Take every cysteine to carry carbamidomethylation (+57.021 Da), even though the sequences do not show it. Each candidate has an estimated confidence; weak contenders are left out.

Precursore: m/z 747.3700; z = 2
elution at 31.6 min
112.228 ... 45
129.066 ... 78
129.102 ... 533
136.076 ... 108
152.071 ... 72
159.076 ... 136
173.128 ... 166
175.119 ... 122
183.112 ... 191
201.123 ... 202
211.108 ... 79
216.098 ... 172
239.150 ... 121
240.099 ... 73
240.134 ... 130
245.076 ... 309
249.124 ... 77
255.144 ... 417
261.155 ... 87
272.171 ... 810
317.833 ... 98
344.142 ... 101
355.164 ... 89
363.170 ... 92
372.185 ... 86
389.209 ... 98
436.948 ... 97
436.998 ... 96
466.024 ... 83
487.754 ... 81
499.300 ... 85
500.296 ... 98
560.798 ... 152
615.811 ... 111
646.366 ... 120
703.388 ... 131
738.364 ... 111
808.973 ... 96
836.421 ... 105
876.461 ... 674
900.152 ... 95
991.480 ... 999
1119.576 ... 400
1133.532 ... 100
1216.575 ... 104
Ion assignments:
  175.119 y1
  272.171 y2
  499.300 y4
  646.366 y5
  876.461 y7
  991.480 y8
  1119.576 y9
  159.076 b2
  255.144 y2-17
  615.811 y10-17(2+)
  738.364 precursor-17(2+)
  216.098 int SQ
  245.076 int DE
  249.124 int TF
  372.185 int QKD
Candidates:
* GTSQKDETFNLPR with an M+1 precursor - 90%
Modifications: none | Chemical formula: C63H101N19O23 | Theoretical neutral mass: 1491.7318 Da | Bonds covered: 8 of 12 | Protein's organism: Homo sapiens | Neutral mass: 1492.725 Da (M+1 peak) | Order taken from the database: G1-T2, S3-Q4, E7-T8, N10-L11

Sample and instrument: Derived from Homo sapiens. Peptides were generated by digestion with trypsin. The experiment used HCD for fragmentation.